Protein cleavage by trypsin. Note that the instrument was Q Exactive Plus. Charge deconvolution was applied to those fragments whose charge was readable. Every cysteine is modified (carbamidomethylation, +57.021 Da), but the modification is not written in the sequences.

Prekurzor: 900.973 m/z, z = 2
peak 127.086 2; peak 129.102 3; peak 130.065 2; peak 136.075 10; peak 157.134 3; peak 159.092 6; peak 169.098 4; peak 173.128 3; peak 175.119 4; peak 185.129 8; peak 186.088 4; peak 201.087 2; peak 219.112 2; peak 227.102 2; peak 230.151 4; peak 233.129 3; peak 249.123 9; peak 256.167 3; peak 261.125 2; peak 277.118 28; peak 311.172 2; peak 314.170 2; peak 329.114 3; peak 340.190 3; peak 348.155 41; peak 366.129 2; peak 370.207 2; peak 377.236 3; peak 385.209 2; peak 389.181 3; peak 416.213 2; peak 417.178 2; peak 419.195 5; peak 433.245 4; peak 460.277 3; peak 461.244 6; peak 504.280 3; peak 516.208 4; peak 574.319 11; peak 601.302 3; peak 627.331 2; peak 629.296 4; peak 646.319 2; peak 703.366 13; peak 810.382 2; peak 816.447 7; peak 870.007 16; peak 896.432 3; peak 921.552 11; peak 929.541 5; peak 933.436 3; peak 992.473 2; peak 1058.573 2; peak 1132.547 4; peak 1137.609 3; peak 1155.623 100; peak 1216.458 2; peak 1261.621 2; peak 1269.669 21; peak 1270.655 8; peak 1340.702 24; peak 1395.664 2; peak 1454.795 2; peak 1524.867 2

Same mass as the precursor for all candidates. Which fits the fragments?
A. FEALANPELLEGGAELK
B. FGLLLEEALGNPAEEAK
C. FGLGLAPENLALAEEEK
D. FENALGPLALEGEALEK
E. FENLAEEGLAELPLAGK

A fits best. Matching b and y ions: 12 for A, 1 for B, 0 for C, 3 for D and 1 for E.

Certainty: 0.99
Peak labels: 460.277 [y4] | 574.319 [y6] | 703.366 [y7] | 816.447 [y8] | 1058.573 [y10] | 1155.623 [y11] | 1269.669 [y12] | 1340.702 [y13] | 277.118 [b2] | 348.155 [b3] | 461.244 [b4] | 646.319 [b6] | 129.102 [y1-H2O] | 1137.609 [y11-H2O] | 629.296 [b6-NH3] | 249.123 [a2] | 433.245 [a4] | 157.134 [AL-CO internal] | 185.129 [AL internal] | 186.088 [AN internal] | 201.087 [EA internal] | 227.102 [PE internal] | 256.167 [ALA internal] | 314.170 [EAL internal] | 340.190 [PEL internal] | 370.207 [ALAN internal] | 385.209 [EALA internal]